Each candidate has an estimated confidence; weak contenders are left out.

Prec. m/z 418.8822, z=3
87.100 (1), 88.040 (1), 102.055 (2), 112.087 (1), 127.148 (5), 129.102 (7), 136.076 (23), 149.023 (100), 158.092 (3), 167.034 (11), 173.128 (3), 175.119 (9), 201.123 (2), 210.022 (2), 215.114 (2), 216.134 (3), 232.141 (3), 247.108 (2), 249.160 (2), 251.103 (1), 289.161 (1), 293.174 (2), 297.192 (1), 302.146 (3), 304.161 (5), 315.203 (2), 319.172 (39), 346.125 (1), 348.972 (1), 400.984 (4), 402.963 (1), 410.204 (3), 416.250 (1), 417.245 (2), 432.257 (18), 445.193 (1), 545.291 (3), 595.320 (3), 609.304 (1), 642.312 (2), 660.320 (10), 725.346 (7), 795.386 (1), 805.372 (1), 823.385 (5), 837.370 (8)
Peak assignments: 88.040 [Imm-D], 102.055 [Imm-E], 112.087 [Imm-R-NH3], 136.076 [Imm-Y], 158.092 [y1-NH3], 173.128 [internal VT-CO], 175.119 [y1], 201.123 [internal VT], 215.114 [y2-NH3], 216.134 [b2], 232.141 [y2], 289.161 [y5-H2O^2], 297.192 [b3-H2O], 302.146 [y3-NH3], 315.203 [b3], 319.172 [y3], 346.125 [internal TED], 416.250 [b4], 432.257 [y4], 445.193 [internal VTED], 545.291 [b5], 595.320 [y5], 642.312 [b6-H2O], 660.320 [b6], 795.386 [a7], 805.372 [b7-H2O], 823.385 [b7]
Best hit: SKVTEDYISGR, 99%
Chemical formula: C53H87N15O20 | Precursor mass error: -0.3 ppm | Intensity explained: 47% | Bond coverage: 9 of 10 | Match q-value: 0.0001 | Protein match: Phosphate transporter subunit ATP-binding component of ABC superfamily (pstB, A0A2K5ATB6) | Protein's organism: Candidatus Nitrosocaldus

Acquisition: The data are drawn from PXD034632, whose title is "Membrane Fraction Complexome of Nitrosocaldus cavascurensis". Source organism: Candidatus Nitrosocaldus cavascurensis. Proteolytic enzyme: trypsin. What were the spectra measured on? Q Exactive HF. Where isotope peaks gave a fragment's charge, it was converted to its singly charged m/z.